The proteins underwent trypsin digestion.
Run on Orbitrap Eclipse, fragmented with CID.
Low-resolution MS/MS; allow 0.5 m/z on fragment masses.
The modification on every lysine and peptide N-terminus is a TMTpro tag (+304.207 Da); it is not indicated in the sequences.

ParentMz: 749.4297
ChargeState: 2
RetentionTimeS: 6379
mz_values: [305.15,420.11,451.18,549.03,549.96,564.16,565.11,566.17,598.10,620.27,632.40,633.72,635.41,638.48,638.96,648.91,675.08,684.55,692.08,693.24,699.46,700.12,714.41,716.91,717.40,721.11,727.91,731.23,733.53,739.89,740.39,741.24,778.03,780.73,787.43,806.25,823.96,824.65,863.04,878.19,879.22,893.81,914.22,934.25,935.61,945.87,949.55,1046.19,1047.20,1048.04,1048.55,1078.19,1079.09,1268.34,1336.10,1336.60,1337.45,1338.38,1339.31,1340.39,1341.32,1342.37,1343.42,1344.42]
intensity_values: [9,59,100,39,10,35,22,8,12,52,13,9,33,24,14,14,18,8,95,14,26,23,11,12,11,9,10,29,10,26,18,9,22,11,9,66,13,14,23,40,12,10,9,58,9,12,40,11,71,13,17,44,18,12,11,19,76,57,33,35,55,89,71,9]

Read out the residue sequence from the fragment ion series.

Taking the precursor at m/z 749.4297 with its charge of 2+, we get a neutral mass of 1496.845 Da.

y series, read from the C-terminus, starting from water plus a proton (19.018):
y1 451.18: +432.16 = K(+304.21)
y2 564.16: +112.98 = L/I
y3 635.41: +71.25 = A
y4 692.08: +56.67 = G
y5 878.19: +186.11 = W
y6 949.55: +71.36 = A
y7 1078.19: +128.64 = E
The last y ion falls 419.66 short of MH+, which corresponds to D with the terminal +304.21

b ladder, read from the N-terminal end, beginning with a proton (1.007):
b1 420.11: +419.10 = D with the terminal +304.21
b2 549.03: +128.92 = E
b3 620.27: +71.24 = A
b4 806.25: +185.98 = W
b5 863.04: +56.79 = G
b6 934.25: +71.21 = A
b7 1047.20: +112.95 = L/I
End of the b ladder to MH+ - H2O: 432.64 = K(+304.21)

The matched sequence, DEAWGAIK, has a theoretical mass of 1496.848 Da. Note that the steps do not separate L from I.

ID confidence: 0.99
Peak annotations: 420.11 (b1); 451.18 (y1); 549.03 (b2); 549.96 (b2 13C); 564.16 (y2); 620.27 (b3); 635.41 (y3); 692.08 (y4); 693.24 (y4 13C); 740.39 (prec-H2O++); 806.25 (b4); 863.04 (b5); 878.19 (y5); 879.22 (y5 13C); 934.25 (b6); 949.55 (y6); 1047.20 (b7); 1048.04 (b7 13C); 1078.19 (y7); 1079.09 (y7 13C)